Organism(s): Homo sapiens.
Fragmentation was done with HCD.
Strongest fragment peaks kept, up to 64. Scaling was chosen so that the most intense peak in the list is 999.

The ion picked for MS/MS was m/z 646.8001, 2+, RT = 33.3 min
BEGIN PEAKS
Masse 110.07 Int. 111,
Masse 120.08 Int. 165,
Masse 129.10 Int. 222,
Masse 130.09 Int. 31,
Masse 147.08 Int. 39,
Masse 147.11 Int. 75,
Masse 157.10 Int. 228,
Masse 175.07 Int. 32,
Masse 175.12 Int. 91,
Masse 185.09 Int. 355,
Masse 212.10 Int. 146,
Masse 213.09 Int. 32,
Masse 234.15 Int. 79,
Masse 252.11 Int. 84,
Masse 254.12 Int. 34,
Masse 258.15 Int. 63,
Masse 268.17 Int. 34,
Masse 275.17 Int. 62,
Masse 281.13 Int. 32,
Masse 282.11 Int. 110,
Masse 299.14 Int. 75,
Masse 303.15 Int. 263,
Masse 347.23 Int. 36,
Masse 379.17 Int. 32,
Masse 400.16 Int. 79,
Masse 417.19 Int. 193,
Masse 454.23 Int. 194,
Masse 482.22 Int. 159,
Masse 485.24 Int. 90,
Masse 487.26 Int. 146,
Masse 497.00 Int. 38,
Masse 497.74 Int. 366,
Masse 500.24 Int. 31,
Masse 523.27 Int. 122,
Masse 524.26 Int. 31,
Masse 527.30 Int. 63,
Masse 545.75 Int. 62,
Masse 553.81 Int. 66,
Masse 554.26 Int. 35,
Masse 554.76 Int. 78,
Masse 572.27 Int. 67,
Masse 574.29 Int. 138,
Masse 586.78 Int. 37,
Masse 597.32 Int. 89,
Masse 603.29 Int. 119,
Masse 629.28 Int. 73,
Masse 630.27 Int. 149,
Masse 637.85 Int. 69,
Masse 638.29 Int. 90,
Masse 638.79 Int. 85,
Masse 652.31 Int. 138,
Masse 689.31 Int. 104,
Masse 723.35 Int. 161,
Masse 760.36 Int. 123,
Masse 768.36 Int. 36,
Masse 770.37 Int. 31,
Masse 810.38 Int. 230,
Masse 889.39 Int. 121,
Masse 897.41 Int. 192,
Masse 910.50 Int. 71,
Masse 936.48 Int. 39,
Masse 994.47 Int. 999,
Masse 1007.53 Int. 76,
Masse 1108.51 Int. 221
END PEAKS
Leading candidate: SPNPSSAENSFR
Probability correct: 0.99
Precursor mass error: +4.9 ppm | Precursor neutral mass: 1291.586 Da
Peaks accounted for:
994.47	y(9)
497.74	y(9)++
185.09	b(2)
810.38	y(7)
157.10	a(2)
1108.51	y(10)
897.41	y(8)
120.08	F immonium
723.35	y(6)
212.10	internal PN
652.31	y(5)
523.27	y(4)
603.29	y(11)++
282.11	b(3)-NH3
175.12	y(1)
638.29	prec-NH3++
554.76	y(10)++
299.14	b(3)
545.75	y(10)-H2O++
147.08	internal SS-CO
379.17	b(4)-NH3
175.07	internal SS
281.13	b(3)-H2O